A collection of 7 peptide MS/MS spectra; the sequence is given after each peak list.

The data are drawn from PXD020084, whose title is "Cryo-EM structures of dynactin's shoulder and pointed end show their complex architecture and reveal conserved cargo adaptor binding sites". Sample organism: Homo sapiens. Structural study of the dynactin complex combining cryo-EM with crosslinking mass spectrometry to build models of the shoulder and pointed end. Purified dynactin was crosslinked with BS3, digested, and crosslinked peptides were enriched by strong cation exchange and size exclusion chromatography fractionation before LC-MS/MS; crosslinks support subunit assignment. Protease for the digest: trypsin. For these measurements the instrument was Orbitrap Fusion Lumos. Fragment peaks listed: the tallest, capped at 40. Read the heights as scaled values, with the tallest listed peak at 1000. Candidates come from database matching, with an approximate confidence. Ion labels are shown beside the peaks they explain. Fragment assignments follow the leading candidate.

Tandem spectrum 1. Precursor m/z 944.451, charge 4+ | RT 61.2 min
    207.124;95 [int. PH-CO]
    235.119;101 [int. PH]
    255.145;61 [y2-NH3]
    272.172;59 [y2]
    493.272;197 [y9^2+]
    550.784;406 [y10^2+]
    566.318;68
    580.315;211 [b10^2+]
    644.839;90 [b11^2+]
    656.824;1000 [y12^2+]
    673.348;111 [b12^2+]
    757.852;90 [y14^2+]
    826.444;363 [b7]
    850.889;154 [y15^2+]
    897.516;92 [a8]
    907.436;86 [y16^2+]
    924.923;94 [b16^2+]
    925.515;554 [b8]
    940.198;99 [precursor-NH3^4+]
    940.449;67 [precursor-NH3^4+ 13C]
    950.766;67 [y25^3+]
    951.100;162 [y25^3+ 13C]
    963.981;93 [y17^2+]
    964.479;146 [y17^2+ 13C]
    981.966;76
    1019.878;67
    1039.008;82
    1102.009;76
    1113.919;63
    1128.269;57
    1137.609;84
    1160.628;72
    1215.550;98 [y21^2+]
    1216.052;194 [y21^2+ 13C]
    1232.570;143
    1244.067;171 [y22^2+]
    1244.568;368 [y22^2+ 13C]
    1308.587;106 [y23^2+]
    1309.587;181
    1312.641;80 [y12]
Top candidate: ALDRLQEVPHEGPMC(+57.02)DLLWSDPDDRGGWGISPR [high, 90%]
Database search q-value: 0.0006; Residues the ladder does not order: A1-E7, P9-H10, P13-D16, S20-D21, P22-D23, R25-S31, P32-R33

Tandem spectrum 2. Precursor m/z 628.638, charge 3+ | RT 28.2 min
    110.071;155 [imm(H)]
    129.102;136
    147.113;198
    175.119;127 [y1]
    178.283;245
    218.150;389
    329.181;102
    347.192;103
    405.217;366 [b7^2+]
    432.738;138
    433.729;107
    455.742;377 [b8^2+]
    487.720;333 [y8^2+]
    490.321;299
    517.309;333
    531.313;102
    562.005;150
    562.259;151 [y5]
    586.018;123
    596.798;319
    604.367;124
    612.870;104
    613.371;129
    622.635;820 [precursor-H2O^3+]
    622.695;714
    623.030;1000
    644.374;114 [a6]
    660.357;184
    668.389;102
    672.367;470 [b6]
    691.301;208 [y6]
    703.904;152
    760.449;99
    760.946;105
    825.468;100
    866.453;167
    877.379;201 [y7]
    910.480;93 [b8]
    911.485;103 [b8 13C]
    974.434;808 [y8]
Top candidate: RVLSSEHTPWESGNER [high, 90%]
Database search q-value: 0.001; Residues the ladder does not order: R1-E6, S12-E15

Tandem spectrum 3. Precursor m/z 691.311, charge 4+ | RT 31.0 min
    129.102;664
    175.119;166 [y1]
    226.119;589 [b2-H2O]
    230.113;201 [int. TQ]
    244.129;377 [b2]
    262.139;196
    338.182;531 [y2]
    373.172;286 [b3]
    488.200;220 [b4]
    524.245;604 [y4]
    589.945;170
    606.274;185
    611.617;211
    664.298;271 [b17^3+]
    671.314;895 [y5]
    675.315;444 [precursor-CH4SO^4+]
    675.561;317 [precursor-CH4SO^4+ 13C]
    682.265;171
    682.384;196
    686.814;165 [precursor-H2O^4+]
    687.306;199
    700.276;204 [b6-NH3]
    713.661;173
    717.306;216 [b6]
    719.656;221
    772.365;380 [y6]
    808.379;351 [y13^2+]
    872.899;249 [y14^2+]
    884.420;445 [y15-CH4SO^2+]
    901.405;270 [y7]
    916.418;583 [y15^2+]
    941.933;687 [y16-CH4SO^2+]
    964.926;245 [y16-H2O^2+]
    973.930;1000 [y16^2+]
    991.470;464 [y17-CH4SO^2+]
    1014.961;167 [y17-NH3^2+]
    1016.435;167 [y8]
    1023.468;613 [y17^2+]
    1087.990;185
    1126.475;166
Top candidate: DKEDTQVDSEARPM(+15.99)KDETFGEYR [very high, 99%]
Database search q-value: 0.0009; Residues the ladder does not order: D1-K2, T5-Q6, A11-K15, G20-E21

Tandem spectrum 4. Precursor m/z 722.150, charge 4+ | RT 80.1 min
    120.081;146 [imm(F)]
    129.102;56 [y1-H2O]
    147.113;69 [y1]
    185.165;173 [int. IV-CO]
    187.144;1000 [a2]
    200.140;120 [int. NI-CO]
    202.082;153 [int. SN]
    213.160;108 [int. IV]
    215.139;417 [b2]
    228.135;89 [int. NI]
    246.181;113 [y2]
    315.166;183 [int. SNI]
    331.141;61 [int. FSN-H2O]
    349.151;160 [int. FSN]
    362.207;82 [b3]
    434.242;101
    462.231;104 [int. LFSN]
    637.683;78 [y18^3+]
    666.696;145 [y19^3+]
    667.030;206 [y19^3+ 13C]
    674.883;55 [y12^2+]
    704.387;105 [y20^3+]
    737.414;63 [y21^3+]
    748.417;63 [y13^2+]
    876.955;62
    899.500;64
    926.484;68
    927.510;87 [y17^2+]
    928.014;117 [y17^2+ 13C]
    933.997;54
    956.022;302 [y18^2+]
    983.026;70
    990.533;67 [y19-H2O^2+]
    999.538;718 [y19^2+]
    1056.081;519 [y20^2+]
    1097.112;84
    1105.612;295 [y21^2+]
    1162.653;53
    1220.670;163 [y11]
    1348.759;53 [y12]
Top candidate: TLFSNIVLSGGSTLFKGFGDRLLSEVK [high, 90%]
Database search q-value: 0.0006; Residues the ladder does not order: T1-L2, S4-I6, G11-L14, G17-E25

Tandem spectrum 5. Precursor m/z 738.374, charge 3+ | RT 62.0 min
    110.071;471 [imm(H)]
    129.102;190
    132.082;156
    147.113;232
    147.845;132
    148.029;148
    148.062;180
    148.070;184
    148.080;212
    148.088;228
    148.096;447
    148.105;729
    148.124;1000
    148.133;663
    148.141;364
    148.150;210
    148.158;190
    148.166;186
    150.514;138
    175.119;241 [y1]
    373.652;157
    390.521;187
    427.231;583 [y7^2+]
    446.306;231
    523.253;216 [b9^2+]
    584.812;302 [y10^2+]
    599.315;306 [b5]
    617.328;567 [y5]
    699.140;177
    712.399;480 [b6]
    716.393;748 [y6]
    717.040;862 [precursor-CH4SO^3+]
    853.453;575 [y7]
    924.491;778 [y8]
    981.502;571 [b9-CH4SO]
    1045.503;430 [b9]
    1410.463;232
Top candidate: RLEEALM(+15.99)ADMLAHVEELAR [high, 90%]
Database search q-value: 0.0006; Residues the ladder does not order: R1-A5, M7-D9, M10-L11, E15-A18

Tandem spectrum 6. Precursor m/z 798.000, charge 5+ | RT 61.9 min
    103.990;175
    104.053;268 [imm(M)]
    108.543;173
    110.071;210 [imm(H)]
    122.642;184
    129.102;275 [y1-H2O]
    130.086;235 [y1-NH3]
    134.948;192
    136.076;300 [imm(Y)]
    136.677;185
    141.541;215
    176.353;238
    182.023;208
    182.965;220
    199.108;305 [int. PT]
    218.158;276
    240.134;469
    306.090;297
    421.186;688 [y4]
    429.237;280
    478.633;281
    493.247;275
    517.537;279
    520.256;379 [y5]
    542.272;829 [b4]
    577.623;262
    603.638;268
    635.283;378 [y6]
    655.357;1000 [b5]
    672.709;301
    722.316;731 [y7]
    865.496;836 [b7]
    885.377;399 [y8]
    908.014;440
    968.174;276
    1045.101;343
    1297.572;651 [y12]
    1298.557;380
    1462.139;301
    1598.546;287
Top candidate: YQIHIPLPPKIDPTVTMMQVEEKPDVTYSDVGGC(+57.02)K [high, 90%]
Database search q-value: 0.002; Residues the ladder does not order: Y1-H4, P6-L7, P8-K23, P24-T27, G32-K35

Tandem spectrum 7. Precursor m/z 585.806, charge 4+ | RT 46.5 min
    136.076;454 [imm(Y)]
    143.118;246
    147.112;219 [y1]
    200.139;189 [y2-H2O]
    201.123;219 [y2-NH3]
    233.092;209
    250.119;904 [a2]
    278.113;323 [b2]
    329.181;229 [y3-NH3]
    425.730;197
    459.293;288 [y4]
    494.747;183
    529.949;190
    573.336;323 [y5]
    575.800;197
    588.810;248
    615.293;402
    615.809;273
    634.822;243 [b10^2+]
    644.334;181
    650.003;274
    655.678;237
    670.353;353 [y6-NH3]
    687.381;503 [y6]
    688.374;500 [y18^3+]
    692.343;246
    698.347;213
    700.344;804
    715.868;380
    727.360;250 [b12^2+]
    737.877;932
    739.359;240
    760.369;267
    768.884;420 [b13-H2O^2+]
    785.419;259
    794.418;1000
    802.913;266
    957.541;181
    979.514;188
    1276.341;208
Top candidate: NYVEELNRHLNATVNNLQAK [high, 90%]
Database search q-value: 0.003; Residues the ladder does not order: N1-Y2, V3-L10, N11-A12, T13-V14, L17-A19